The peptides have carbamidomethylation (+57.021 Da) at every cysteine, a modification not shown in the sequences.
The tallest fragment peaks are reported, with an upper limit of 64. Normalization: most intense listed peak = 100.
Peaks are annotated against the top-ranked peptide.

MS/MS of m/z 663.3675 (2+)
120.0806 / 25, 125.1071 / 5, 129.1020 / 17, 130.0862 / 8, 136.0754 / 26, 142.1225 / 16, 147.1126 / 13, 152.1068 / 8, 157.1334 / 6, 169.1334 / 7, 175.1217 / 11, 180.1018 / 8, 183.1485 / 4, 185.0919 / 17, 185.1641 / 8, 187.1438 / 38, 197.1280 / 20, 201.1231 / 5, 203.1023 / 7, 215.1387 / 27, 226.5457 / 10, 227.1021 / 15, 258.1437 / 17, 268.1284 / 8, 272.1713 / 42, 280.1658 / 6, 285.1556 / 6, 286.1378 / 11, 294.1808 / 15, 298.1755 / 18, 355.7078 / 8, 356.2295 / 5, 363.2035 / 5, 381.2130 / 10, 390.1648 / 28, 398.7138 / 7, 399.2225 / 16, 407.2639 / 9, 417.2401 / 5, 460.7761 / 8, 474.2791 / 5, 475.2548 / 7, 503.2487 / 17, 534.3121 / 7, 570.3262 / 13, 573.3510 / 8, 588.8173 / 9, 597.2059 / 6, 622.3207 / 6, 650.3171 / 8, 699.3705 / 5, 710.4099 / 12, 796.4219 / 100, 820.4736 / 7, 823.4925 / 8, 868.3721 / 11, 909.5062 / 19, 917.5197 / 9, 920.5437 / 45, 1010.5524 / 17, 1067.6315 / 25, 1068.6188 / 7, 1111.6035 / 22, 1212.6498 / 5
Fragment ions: 120.08 [imm. F], 129.10 [y1-H2O], 130.09 [y1-NH3], 136.08 [imm. Y], 147.11 [y1], 185.09 [internal-TT-H2O], 187.14 [a2], 197.13 [b2-H2O], 203.10 [internal-TT], 215.14 [b2], 227.10 [internal-PE], 294.18 [y2], 298.18 [b3-H2O], 390.16 [internal-PEY], 398.71 [y6 2+], 399.22 [b4-H2O], 407.26 [y3], 503.25 [internal-LPEY], 570.33 [y4], 650.32 [internal-PEYLF], 699.37 [y5], 796.42 [y6], 909.51 [y7], 1010.55 [y8], 1111.60 [y9], 1212.65 [y10]
Top candidate: LTTTLPEYLFK
Reliability: high
Modified residues: none
Explained intensity: 56%
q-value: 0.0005
Protein: PrcB C-terminal domain-containing protein (Ferpe_1565, H9UDN9)
Location: 38-48

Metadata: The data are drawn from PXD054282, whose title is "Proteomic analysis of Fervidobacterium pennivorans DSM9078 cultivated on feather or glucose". Sample organism: Fervidobacterium pennivorans DSM 9078. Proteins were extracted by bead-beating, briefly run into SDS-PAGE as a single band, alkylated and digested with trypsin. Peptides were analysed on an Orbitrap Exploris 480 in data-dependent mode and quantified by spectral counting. Recorded for this sample: strain: DSM 9078; genome: CP003260. Digest: trypsin. The instrument in this experiment was Orbitrap Exploris 480.